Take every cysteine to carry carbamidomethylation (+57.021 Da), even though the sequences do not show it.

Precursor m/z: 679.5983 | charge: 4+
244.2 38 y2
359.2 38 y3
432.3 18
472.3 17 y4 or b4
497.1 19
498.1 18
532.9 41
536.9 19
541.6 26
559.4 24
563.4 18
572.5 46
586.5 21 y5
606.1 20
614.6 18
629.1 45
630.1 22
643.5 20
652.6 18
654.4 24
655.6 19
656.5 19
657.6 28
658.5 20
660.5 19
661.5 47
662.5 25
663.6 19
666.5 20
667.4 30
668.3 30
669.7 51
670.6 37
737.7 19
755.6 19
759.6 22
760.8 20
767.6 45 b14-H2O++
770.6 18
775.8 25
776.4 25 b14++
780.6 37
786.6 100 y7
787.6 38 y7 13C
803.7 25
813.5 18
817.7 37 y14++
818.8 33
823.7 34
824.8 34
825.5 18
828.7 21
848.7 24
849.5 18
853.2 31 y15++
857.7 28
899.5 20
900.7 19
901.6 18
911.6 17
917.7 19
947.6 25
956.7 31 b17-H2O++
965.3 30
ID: [Acetyl]-STLKPEGQQALDQLYSQLSNLDPK
Chance of being right: 60%
Also possible: nothing close
Neutral mass: 2714.364 Da

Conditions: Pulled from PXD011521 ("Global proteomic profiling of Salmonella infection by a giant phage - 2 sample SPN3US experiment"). The study profiles the proteome of Salmonella enterica serovar Typhimurium cells infected with the giant phage SPN3US. It compares them with an uninfected culture at 20 minutes post infection. Each sample's gel lane was cut into six slices that were analysed separately. Digestion enzyme: trypsin. Run on LTQ Orbitrap Velos. Low-resolution MS/MS; allow 0.5 m/z on fragment masses.